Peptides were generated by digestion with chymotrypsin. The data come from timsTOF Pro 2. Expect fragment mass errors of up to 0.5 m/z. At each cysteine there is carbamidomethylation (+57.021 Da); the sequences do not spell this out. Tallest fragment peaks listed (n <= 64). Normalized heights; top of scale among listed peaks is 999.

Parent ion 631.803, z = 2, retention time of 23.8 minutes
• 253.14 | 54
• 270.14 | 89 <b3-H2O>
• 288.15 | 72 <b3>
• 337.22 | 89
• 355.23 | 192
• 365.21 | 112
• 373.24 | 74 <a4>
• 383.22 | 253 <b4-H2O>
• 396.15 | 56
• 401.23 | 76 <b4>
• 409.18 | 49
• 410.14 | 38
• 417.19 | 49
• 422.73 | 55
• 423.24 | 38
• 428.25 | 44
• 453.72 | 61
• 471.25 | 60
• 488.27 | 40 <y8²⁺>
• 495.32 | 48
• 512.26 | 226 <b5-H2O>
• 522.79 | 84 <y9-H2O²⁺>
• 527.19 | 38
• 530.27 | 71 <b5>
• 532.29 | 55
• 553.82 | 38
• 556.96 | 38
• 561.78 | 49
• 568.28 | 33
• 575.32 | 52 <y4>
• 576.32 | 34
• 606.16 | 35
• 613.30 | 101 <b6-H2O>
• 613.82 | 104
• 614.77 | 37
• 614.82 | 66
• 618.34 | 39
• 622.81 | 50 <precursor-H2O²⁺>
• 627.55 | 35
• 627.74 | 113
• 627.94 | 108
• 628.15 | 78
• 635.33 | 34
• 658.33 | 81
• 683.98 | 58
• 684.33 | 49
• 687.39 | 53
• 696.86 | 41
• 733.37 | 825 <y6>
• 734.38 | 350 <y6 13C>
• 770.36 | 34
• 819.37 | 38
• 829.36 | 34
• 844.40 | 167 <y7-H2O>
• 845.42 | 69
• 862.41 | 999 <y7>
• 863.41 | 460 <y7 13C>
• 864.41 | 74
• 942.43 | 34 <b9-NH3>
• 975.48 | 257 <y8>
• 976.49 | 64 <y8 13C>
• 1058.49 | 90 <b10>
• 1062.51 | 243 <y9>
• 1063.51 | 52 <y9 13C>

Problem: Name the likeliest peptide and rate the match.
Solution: EASIETGDRVW [99%]

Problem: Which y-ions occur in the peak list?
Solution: y4, y6, y7, y8 and y9.

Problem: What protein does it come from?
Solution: Cytosol aminopeptidase (LAP3, P28838), residues 420 to 430.